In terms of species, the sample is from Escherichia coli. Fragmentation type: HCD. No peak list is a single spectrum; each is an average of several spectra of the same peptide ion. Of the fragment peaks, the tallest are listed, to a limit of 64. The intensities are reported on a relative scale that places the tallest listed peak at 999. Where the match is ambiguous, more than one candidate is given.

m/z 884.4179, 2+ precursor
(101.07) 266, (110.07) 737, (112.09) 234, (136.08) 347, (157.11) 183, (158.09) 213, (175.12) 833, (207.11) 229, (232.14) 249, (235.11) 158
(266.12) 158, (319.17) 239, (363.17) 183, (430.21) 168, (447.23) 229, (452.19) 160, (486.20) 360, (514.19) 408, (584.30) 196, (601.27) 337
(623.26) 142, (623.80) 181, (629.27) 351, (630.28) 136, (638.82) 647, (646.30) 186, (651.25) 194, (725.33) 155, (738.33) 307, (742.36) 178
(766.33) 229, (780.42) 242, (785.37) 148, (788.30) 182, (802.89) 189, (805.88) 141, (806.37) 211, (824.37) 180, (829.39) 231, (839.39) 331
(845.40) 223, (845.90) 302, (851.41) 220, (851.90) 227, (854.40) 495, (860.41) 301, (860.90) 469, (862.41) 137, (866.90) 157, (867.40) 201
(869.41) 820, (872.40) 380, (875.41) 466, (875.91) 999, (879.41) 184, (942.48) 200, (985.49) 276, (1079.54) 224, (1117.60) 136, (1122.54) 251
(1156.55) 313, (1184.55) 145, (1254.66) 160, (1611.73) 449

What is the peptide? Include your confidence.
YAQEHHLSPVHQSGR and a sodium ion in place of a proton (+21.982 Da), position not fixed by the fragments, probability 99%

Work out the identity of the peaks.
175.12 = y1, 232.14 = y2, 319.17 = y3, 447.23 = y4, 584.30 = y5, 780.42 = y7, 1117.60 = y10, 1254.66 = y11, 802.89 = y14^2, 235.11 = b2, 363.17 = b3, 514.19 = b4, 651.25 = b5, 788.30 = b6, 1184.55 = b10, 725.33 = b12^2, 157.11 = y1-H2O, 158.09 = y1-NH3, 430.21 = y4-NH3, 486.20 = b8-NH3^2, 207.11 = a2, 623.26 = a5, 1156.55 = a10, 875.41 = parent-H2O^2, 875.91 = parent-NH3^2, 266.12 = internal HQ, 101.07 = imm. Q, 110.07 = imm. H, 112.09 = imm. R-NH3, 136.08 = imm. Y

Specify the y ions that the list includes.
y1, y2, y3, y4, y5, y7, y10, y11 and y14.

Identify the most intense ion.
That peak, m/z 875.91, is parent-NH3^2: the whole peptide after loss of ammonia.